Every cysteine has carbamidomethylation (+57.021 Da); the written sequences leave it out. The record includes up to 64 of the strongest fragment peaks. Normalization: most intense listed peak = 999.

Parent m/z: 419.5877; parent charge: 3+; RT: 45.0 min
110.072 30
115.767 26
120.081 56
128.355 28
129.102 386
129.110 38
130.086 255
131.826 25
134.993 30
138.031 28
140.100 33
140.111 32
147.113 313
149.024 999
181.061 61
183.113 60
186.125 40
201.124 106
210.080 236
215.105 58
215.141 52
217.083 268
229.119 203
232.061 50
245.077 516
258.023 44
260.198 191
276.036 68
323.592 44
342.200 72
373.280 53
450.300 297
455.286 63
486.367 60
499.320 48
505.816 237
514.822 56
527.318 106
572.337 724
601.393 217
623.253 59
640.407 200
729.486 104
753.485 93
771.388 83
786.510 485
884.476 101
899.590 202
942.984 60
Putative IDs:
* IDELGKDLLLK, probability 99%
Chemical formula: C57H101N13O18
Theoretical neutral mass: 1255.7388 Da
Intensity explained: 66%
Bond coverage: 10 of 10
Protein's organism: Homo sapiens
Neutral mass: 1255.741 Da
Order not fixed by the main ion series: none
Explained peaks: 147.113 y1, 260.198 y2, 373.280 y3, 486.367 y4, 601.393 y5, 729.486 y6, 786.510 y7, 899.590 y8, 450.300 y8++, 514.822 y9++, 572.337 y10++, 229.119 b2, 771.388 b7, 884.476 b8, 129.102 y1-H2O, 130.086 y1-NH3, 505.816 y9-H2O++, 201.124 a2, 186.125 internal-GK, 217.083 internal-DE-CO, 245.077 internal-DE, 342.200 internal-DLL, 455.286 internal-DLLL

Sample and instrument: The sample originates from Homo sapiens. Fragmentation | HCD.